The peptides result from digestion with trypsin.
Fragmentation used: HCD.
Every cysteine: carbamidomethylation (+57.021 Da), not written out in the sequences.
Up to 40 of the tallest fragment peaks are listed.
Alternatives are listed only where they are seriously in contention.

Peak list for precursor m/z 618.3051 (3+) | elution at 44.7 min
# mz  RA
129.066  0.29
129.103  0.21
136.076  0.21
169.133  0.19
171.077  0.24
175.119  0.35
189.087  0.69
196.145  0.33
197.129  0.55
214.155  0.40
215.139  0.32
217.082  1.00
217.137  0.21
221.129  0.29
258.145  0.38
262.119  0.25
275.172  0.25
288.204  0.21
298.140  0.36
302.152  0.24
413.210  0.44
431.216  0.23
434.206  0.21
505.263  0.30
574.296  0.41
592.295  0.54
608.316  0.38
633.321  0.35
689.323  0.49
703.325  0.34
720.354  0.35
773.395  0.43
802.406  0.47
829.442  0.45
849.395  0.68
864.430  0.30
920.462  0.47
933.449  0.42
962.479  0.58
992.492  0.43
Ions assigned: 217.082 b2, 189.087 a2, 849.395 y7, 962.479 y8, 592.295 y5, 258.145 y2-NH3, 720.354 y6, 703.325 y6-NH3, 505.263 y4, 275.172 y2, 431.216 b4, 129.103 y1-H2O, 434.206 int(TFNA)
Best hit: SEITFNAQLEQSTEQK
Estimated confidence: 99%
Mods: none | Calculated mass: 1851.8850 Da | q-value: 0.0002 | Precursor neutral mass: 1851.893 Da